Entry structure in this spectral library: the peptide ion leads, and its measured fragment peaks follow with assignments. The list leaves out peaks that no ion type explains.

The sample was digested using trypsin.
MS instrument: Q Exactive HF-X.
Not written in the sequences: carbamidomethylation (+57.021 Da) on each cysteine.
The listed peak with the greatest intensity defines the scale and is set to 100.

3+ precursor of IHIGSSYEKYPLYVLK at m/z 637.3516
  mz: 102.06; height: 13; ann: E immonium
  mz: 110.07; height: 45; ann: H immonium
  mz: 129.10; height: 100; ann: y1-H2O
  mz: 130.09; height: 30; ann: y1-NH3
  mz: 136.07; height: 59; ann: Y immonium
  mz: 147.11; height: 46; ann: y1
  mz: 223.15; height: 20; ann: a2
  mz: 240.13; height: 14; ann: internal IGS-H2O
  mz: 251.15; height: 61; ann: b2
  mz: 258.14; height: 11; ann: internal IGS
  mz: 260.20; height: 18; ann: y2
  mz: 359.26; height: 7; ann: y3
  mz: 364.23; height: 14; ann: b3
  mz: 366.73; height: 7; ann: y6++
  mz: 374.21; height: 17; ann: internal YPL
  mz: 473.27; height: 13; ann: internal PLYV
  mz: 522.33; height: 8; ann: y4
  mz: 599.66; height: 6; ann: y15+++
  mz: 732.46; height: 37; ann: y6
  mz: 773.91; height: 8; ann: y13++
  mz: 830.45; height: 10; ann: y14++
  mz: 887.42; height: 11; ann: b8
  mz: 895.53; height: 19; ann: y7
Est. probability: 0.99